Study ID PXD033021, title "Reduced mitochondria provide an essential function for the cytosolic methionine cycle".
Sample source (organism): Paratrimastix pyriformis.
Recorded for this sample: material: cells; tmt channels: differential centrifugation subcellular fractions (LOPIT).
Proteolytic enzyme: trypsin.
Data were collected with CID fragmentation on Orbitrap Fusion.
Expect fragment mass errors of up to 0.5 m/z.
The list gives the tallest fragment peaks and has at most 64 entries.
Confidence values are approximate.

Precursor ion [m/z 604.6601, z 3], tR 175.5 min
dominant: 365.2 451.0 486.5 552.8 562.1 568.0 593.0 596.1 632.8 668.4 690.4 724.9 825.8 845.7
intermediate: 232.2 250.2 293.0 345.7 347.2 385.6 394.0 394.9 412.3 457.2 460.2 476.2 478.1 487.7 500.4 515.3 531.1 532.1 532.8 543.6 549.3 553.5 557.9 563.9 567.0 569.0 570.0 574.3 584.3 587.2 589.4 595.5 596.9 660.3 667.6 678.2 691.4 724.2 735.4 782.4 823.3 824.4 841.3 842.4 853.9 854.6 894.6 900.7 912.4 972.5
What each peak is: y3 +SGS = 250.2, y4 +D = 365.2, y5 +L = 478.1, y6 +A = 549.3, y7 +E = 678.2, y8 +Y = 841.3, y9 +A = 912.4, b2 +(tmt)-FV = 476.2, b3 +L = 589.4, b4 +T = 690.4, b6 +PL = 900.7, b6^2 = 451.0, b7^2 +A = 486.5, b8^2 +Y = 568.0, b9^2 +E = 632.8, b10^2 +A = 668.4, b11^2 +L = 724.9, b13^2 +DS = 825.8, b14^2 +G = 853.9, y3-18 = 232.2, y4-18 = 347.2, y5-18 = 460.2, y8-18^2 = 412.3, b4 M+1 = 691.4
Top hit: (tmt)-FVLTPLAYEALDSGS (0.99)
Mass error: +1.6 ppm
Matched intensity: 55%
Source protein: Pre-mRNA-splicing factor RSE1 (PAPYR_6125, A0ABQ8UH97)